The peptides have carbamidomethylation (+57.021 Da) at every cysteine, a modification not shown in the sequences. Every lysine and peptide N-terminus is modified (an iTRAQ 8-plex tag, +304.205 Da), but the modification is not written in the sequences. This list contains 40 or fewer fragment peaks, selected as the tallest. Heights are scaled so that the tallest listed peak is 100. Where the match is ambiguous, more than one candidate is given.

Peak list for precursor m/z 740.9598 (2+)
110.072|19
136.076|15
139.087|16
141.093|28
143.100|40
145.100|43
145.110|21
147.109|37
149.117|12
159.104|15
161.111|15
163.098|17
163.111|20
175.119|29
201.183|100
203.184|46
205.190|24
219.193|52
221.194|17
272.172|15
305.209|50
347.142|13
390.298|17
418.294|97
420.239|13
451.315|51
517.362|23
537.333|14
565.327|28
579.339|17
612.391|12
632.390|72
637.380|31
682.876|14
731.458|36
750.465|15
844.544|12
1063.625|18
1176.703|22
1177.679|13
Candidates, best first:
- IVDVIGEK (99%)
Calculated mass: 1479.9122 Da
Explained intensity: 37%
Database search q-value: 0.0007
From protein: cAMP-dependent protein kinase type II-alpha regulatory subunit (PRKAR2A, P13861)
Residues: 273-280
Protein's organism: Homo sapiens
Marked peaks:
305.209 → tag ion
390.298 → a1
418.294 → b1
451.315 → y1
517.362 → b2
632.390 → b3
637.380 → y3
731.458 → b4
750.465 → y4
844.544 → b5
1063.625 → y7

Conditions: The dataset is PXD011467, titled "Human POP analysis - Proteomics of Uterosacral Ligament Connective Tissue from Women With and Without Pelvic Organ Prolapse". Species of origin: Homo sapiens. Experimental condition: material: uterosacral ligament connective tissue. Protease: trypsin. The experiment used Q Exactive as its mass spectrometer.